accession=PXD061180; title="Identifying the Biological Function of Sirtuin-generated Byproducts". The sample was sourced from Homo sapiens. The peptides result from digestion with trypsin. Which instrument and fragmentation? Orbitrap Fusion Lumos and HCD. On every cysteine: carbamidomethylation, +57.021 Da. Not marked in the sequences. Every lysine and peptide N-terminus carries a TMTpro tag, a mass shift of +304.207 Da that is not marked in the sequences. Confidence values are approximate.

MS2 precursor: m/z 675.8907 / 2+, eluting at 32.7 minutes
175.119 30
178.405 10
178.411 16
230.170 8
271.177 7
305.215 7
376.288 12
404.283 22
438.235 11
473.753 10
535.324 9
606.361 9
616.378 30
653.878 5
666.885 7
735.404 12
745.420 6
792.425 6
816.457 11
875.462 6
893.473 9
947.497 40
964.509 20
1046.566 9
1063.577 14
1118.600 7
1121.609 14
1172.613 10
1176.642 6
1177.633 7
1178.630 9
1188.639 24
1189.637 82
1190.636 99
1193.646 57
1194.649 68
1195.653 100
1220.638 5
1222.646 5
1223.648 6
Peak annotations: 175.119 y1 +R, 616.378 y6, 745.420 y7 +E, 816.457 y8 +A, 947.497 y9 +M, 404.283 b1 +V, 535.324 b2 +M, 606.361 b3 +A, 735.404 b4 +E, 792.425 b5 +G, 893.473 b6 +T, 964.509 b7 +A, 1063.577 b8 +V, 271.177 y2-NH3, 875.462 b6-H2O, 376.288 a1, 666.885 parent-H2O^2, 305.215 whole tag
Rank 1: VMAEGTAVLR, secure
PTMs: only the fixed ones
Molecular formula: C52[13C]7H104N14[15N]2O17S
Monoisotopic mass: 1349.7662 Da
Error: +0.5 ppm
Matched intensity: 31%
Backbone bonds with an ion: 9 of 9
Neutral mass: 1349.767 Da
Residues the ladder does not order: none